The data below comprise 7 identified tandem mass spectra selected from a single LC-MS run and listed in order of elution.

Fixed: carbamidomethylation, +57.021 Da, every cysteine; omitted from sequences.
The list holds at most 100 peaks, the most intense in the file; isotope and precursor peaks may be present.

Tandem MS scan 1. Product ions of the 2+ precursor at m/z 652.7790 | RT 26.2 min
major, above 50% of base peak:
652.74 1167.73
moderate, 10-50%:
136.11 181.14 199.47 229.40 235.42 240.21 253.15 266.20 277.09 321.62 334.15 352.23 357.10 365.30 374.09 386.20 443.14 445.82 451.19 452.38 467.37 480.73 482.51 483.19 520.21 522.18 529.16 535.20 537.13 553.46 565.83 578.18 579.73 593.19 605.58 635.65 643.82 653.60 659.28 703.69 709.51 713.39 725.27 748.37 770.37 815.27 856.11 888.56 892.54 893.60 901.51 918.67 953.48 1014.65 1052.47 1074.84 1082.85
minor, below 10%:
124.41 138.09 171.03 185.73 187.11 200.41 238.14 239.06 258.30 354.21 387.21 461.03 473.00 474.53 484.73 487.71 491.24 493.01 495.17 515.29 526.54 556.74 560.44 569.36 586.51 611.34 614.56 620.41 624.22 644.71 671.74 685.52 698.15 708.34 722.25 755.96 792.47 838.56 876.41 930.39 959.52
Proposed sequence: HDVDEGNESFR (99%)
Molecular formula: C53H77N17O22 | Intensity explained: 21% | Order taken from the database: G6-F10
Fragment annotation: y6+ (709.51) | y7+ +E (838.56) | y8+ +D (953.48) | y9+ +V (1052.47) | y10+ +D (1167.73) | b2+ +HD (253.15) | b3+ +V (352.23) | b4+ +D (467.37) | b10++ (565.83) | parent-H2O++ (643.82)

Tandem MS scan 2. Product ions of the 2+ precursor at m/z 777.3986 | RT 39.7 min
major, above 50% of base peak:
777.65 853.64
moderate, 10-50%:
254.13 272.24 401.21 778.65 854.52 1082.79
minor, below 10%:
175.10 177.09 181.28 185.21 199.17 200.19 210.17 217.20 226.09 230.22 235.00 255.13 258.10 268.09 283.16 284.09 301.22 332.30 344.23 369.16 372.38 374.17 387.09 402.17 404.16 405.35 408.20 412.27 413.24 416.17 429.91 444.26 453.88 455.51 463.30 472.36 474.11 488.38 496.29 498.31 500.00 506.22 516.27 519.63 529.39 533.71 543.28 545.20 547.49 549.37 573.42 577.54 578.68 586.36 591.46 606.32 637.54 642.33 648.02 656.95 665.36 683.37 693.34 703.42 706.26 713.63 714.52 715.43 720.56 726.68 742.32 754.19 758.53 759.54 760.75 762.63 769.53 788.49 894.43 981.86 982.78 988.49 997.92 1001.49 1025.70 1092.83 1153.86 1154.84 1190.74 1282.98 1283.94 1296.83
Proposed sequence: [+42.0106]-TQEATKPNIQEPR (98%)
Molecular formula: C65H108N20O24 | Intensity explained: 31% | Order taken from the database: Q2-A4, P7-I9, Q10-R13
Fragment annotation: y4+ (529.39) | y7+ +PNI (853.64) | y8+ +K (981.86) | y9+ +T (1082.79) | y12++ +QEA (706.26) | b4+ (472.36) | b5+ +T (573.42) | b9+ (1025.70) | b4-NH3+ (455.51) | b2-H2O+ or y2-H2O+ (254.13) | b2+ or y2+ (272.24) | b3+ or y3+ (401.21) | y7+ M+1 (854.52) | y8+ M+1 (982.78)

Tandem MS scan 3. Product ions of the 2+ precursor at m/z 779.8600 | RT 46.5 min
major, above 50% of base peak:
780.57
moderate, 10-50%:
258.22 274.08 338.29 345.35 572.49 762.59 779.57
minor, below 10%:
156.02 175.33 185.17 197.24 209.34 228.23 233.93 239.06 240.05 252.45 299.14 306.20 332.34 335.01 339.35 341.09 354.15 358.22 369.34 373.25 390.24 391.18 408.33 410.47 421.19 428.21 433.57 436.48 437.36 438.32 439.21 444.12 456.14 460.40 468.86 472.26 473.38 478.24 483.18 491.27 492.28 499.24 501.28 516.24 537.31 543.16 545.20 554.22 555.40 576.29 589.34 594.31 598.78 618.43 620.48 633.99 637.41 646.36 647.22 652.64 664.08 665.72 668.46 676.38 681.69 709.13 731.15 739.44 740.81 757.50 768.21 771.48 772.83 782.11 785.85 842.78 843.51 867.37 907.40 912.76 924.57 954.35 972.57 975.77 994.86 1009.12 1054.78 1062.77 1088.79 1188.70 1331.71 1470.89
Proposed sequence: EQLTYGQSAGADYR (90%)
Molecular formula: C66H99N19O25 | Intensity explained: 10% | Order taken from the database: E1-Q2, A9-D12, Y13-R14
Fragment annotation: y2+ +YR (338.29) | y7+ (739.44) | y8+ +Q (867.37) | y9+ +G (924.57) | y11+ +TY (1188.70) | b2+ +EQ (258.22) | b4+ +LT (472.26) | b8+ (907.40) | b2-H2O+ (240.05) | b3-NH3+ (354.15)

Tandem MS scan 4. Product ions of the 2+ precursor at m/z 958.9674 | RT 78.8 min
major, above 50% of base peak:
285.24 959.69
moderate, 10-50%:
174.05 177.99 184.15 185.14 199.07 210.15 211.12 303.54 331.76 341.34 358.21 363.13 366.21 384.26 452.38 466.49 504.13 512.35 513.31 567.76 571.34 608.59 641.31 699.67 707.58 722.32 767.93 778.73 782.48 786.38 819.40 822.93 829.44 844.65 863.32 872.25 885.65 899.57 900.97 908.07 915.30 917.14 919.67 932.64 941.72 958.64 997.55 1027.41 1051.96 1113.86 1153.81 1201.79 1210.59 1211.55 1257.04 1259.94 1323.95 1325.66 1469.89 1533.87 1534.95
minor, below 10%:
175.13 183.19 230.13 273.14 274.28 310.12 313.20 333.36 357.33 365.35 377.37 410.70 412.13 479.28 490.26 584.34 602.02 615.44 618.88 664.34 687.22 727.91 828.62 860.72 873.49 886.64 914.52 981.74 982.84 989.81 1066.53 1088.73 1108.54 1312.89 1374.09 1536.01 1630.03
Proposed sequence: GVQVPLIGGDGM[+15.9949]DSDELAK (90%)
Molecular formula: C80H133N21O31S | Intensity explained: 21% | Order taken from the database: G1-Q3, P5-I7, G8-K19
Fragment annotation: y12+ (1210.59) | y15+ +PLI (1533.87) | b3+ +GVQ (285.24) | b4+ +V (384.26) | b7+ +PLI (707.58) | y3-H2O+ (313.20) | y17-H2O++ (872.25) | b4-H2O+ (366.21) | b10-NH3+ (919.67) | b14-NH3+ (1325.66) | y12+ M+1 (1211.55) | y15+ M+1 (1534.95)

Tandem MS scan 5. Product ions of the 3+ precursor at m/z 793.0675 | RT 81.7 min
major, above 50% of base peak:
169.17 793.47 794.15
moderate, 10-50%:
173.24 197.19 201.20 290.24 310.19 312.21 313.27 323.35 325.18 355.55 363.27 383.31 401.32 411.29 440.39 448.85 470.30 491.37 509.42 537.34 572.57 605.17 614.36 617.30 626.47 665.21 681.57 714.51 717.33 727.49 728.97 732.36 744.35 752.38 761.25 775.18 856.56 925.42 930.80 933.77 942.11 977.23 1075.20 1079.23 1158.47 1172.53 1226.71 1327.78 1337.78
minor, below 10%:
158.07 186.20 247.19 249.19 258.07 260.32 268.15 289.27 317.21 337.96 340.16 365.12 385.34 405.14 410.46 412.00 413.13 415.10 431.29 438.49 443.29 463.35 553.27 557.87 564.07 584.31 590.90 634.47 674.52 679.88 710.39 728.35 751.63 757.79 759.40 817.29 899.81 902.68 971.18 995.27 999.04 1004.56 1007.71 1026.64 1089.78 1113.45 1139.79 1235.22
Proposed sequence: LDPVAGIAVDVTHETDQPGVSEK (99%)
Molecular formula: C102H165N27O38 | Intensity explained: 14% | Order taken from the database: L1-D2, A5-G6, A8-V11, E14-D16, Q17-V20, S21-K23
Fragment annotation: y3+ +SEK (363.27) | y7+ (744.35) | y10+ +ETD (1089.78) | y11+ +H (1226.71) | y12+ +T (1327.78) | y16++ (856.56) | y19++ +AGI (977.23) | y20++ +V (1026.64) | y21++ +P (1075.20) | b6+ (553.27) | y7-NH3+ (727.49) | a2+ (201.20) | y7-NH3+ M+1 (728.35)

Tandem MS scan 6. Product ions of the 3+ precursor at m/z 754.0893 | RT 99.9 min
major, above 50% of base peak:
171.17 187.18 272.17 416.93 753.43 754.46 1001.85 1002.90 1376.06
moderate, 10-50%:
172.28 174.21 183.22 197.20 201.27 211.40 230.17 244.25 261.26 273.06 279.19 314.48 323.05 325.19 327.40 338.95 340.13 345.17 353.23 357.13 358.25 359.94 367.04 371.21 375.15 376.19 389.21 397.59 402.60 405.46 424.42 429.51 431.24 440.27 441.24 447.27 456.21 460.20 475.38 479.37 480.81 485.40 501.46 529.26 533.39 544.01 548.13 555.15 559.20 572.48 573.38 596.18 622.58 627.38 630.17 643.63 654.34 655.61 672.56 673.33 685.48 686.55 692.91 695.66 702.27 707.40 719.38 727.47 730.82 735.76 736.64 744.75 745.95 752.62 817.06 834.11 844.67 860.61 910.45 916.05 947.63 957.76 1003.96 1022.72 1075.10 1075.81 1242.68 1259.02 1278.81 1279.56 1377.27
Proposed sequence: VDGVVVSTKPLSYAGTLIDGIR (99%)
Molecular formula: C101H170N26O32 | Intensity explained: 13% | Order taken from the database: V1-G3, V5-P10, L11-T16, G20-R22
Fragment annotation: y3+ +GIR (345.17) | y4+ +D (460.20) | y6+ +LI (686.55) | y12+ (1278.81) | b3+ +VDG (272.17) | b4+ +V (371.21) | b2-H2O+ (197.20) | a2+ (187.18) | a3+ (244.25) | b17++ or y8+ (844.67)

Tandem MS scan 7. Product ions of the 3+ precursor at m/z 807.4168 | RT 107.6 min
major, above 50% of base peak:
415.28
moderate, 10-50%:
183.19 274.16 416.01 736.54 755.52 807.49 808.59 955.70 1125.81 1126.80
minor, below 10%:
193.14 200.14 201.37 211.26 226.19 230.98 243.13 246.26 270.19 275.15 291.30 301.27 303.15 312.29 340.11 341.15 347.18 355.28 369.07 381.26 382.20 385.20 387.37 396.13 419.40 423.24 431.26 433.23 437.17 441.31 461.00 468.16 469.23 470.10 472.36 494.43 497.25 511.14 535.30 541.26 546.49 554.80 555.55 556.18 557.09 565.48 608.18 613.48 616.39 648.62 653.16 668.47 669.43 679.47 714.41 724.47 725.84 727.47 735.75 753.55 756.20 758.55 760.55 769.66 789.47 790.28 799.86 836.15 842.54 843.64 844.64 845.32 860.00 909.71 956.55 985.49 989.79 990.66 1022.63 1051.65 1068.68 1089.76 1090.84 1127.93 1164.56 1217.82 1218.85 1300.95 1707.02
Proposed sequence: ICPIETPEGANIGLISSLSSYAK (98%)
Molecular formula: C106H174N26O36S | Intensity explained: 20% | Order taken from the database: I1-C2, P3-E5, P7-I12, G13-L14, S17-S20, Y21-K23
Fragment annotation: y3+ +YAK (381.26) | y7+ (755.52) | y8+ +S (842.54) | y9+ +I (955.70) | y11+ +GL (1125.81) | y17+ (1707.02) | b2+ +IC (274.16) | b5+ +PIE (613.48) | b6+ +T (714.41) | a2+ (246.26) | y8+ M+1 (843.64) | y9+ M+1 (956.55) | y11+ M+1 (1126.80)

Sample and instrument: Cleavage enzyme: trypsin. The peptide ions were fragmented by HCD. Fragment tolerance: 0.5 m/z.